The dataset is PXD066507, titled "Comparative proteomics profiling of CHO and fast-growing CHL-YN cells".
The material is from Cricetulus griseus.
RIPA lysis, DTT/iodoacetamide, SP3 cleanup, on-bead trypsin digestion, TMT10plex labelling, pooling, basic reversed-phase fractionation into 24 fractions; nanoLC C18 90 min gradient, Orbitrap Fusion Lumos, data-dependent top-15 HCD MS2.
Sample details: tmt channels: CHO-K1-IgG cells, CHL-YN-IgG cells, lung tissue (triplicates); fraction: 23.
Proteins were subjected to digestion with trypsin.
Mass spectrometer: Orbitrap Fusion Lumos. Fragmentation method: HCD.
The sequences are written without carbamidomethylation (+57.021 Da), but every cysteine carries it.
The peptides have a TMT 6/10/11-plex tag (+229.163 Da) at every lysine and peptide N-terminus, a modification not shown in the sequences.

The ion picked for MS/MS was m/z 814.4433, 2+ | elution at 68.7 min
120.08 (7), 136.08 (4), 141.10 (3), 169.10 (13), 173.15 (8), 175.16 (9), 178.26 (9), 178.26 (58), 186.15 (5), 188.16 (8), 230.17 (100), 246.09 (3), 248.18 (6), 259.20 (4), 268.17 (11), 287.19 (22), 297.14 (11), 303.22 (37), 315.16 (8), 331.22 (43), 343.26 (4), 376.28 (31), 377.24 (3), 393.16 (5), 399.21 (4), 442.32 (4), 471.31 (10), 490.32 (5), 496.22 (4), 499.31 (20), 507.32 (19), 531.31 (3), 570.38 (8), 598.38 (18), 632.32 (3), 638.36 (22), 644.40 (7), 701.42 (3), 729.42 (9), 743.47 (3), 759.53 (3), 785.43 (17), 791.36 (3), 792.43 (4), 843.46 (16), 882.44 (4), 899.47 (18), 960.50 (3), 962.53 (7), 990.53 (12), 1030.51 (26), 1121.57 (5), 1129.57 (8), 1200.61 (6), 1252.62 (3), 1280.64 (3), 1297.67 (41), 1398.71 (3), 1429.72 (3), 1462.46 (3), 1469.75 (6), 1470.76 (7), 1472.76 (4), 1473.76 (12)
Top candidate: TPAVMNFMMK [0.99]
Mods: only the fixed ones; Calculated mass: 1626.8702 Da; Backbone bonds with an ion: 9 of 9; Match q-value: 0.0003; Source protein: Growth hormone-inducible transmembrane protein (Ghitm, G3HLR4); Protein positions: 148-157; Observed mass: 1626.872 Da; Residues whose order the peaks leave open: none
Labelled peaks: 120.08: F immonium, 141.10: internal-PA-28, 169.10: internal-PA, 230.17: intact tag, 246.09: internal-MN, 268.17: internal-PAV, 303.22: a1, 331.22: b1, 376.28: y1, 393.16: internal-MNF, 399.21: internal-PAVM, 471.31: a3, 499.31: b3, 507.32: y2, 570.38: a4, 598.38: b4, 638.36: y3, 701.42: a5, 729.42: b5, 785.43: y4, 843.46: b6, 882.44: y5-17, 899.47: y5, 962.53: a7, 990.53: b7, 1030.51: y6, 1121.57: b8, 1129.57: y7, 1200.61: y8, 1252.62: b9, 1280.64: y9-17, 1297.67: y9